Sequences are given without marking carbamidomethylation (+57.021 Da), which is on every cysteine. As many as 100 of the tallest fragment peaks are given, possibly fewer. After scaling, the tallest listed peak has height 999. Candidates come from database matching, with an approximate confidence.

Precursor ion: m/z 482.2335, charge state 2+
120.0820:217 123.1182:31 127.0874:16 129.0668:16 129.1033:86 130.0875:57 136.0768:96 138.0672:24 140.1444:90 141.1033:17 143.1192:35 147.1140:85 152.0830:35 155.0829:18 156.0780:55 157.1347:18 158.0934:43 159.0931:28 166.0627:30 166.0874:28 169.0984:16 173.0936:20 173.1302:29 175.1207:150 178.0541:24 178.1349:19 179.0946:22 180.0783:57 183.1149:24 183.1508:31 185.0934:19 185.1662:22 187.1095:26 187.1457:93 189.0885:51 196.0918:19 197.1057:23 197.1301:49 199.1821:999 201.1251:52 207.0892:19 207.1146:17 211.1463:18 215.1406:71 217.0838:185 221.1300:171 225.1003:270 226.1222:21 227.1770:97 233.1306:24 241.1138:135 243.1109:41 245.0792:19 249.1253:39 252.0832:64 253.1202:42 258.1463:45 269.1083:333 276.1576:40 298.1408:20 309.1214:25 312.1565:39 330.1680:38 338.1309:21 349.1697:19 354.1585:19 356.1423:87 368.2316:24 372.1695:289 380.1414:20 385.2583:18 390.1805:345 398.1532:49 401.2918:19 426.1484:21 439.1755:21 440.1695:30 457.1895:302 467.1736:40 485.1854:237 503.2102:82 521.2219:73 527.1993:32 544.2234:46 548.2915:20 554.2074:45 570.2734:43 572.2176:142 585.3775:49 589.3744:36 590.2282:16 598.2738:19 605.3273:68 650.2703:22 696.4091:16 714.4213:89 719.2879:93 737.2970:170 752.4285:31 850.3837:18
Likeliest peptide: LISEMHSF (99%)
PTMs: none
Cleavages seen: 7 of 7
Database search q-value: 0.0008
Taxon: Homo sapiens
Order taken from the database: none
Identified fragments: y1 166.0874, y2 253.1202, y3 390.1805, y4 521.2219, y5 650.2703, y6 737.2970, y7 850.3837, b2 227.1770, y3-H2O 372.1695, y4-H2O 503.2102, y6-H2O 719.2879, a2 199.1821, internal ISE-H2O 312.1565, internal ISE 330.1680, internal MHS-H2O 338.1309, internal MHS 356.1423, internal EMH-H2O 380.1414, internal EMH 398.1532, internal SEMH 485.1854, imm F 120.0820

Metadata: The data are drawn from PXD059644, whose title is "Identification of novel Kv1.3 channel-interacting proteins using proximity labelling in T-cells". The sample comes from Homo sapiens. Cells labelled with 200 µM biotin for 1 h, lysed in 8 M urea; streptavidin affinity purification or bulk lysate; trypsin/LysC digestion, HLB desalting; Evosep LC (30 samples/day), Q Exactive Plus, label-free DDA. Experimental condition: strain: Jurkat clone E6-1; material: cells; medium: RPMI-1640 with 10% FBS. Protein cleavage by trypsin. Note that fragments of known charge are reported as if singly charged.